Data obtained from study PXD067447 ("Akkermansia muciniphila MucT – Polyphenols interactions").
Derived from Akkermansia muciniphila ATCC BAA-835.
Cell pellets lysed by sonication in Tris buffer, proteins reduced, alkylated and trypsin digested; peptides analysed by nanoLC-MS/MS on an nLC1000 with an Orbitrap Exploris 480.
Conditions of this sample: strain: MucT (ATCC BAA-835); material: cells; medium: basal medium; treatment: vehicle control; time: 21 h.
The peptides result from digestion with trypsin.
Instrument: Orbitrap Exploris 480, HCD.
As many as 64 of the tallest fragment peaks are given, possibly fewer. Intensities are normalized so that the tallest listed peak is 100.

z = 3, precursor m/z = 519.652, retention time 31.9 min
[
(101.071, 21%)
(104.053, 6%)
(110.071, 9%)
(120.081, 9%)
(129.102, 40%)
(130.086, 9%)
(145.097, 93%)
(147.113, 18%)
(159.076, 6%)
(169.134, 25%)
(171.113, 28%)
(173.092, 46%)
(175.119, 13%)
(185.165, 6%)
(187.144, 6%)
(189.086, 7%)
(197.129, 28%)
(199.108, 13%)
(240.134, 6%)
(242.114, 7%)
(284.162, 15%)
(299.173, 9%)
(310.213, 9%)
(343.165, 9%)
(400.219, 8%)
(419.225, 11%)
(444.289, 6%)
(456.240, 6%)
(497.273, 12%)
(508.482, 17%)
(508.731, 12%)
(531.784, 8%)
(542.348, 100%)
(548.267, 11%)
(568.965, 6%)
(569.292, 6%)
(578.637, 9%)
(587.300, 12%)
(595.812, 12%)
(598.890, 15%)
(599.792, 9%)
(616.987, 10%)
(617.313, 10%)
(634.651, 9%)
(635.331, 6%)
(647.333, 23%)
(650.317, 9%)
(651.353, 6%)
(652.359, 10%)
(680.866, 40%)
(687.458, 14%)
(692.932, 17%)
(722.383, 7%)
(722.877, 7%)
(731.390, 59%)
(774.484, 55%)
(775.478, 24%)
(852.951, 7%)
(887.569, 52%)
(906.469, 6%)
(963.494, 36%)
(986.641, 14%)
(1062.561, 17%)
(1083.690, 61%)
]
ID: TASTLPVISGLRLTK, 0.99
Elemental formula: C69H125N19O21 | Calculated mass: 1555.9297 Da | Share of listed intensity explained: 55% | Bond coverage: 8 of 14 | Taxon: Akkermansia muciniphila | Order not fixed by the main ion series: T1-A2, S3-T4, G10-T14
Labelled peaks: [(147.113, "y1"), (687.458, "y6"), (774.484, "y7"), (887.569, "y8"), (444.289, "y8^2"), (986.641, "y9"), (1083.690, "y10"), (542.348, "y10^2"), (598.890, "y11^2"), (692.932, "y13^2"), (173.092, "b2"), (129.102, "y1-H2O"), (130.086, "y1-NH3"), (242.114, "b3-H2O"), (343.165, "b4-H2O"), (145.097, "a2"), (159.076, "internal AS"), (169.134, "internal PV-CO"), (171.113, "internal GL"), (189.086, "internal ST"), (197.129, "internal PV"), (310.213, "internal LPV")]